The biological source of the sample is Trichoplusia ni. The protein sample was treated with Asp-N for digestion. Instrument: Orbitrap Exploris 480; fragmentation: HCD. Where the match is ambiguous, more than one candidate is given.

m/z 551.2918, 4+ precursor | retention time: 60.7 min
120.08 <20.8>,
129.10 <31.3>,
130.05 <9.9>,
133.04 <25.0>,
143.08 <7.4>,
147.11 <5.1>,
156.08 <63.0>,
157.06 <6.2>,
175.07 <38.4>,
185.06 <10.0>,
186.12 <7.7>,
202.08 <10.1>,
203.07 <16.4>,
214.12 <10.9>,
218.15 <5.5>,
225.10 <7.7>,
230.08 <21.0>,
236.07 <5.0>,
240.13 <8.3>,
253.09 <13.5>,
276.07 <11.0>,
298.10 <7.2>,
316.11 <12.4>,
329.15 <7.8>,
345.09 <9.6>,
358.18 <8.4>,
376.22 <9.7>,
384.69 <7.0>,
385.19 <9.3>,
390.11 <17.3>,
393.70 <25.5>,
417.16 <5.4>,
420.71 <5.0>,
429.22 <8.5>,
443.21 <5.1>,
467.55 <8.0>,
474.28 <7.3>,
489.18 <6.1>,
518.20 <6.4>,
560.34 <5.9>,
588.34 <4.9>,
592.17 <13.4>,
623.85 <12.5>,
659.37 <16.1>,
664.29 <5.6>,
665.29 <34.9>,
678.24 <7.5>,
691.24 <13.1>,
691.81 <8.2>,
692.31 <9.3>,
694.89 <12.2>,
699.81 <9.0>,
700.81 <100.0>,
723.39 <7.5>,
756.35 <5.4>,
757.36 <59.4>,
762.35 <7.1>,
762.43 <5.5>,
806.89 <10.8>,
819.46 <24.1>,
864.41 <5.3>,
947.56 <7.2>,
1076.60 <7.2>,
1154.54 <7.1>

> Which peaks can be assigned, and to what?
* 147.11 = y1 +K
* 218.15 = y2 +A
* 376.22 = y4 +GT
* 560.34 = y6 +AI
* 762.43 = y8 +TT
* 819.46 = y9 +G
* 947.56 = y10 +K
* 474.28 = y10(2+)
* 1076.60 = y11 +E
* 588.34 = y12(2+) +V
* 623.85 = y13(2+) +A
* 659.37 = y14(2+) +A
* 694.89 = y15(2+) +A
* 253.09 = b2 +DH
* 443.21 = b8(2+)
* 129.10 = y1-H2O
* 225.10 = a2
* 120.08 = F immonium

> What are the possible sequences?
DHTKNFAAAAVEKGTTAIGTAK (near certain, 99%)

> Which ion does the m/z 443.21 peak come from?
It is b8(2+) at m/z 443.21: the first 8 residues (DHTKNFAA), charge 2+.

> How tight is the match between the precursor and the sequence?
Against the calculated m/z of 551.2933, the error is -2.7 ppm.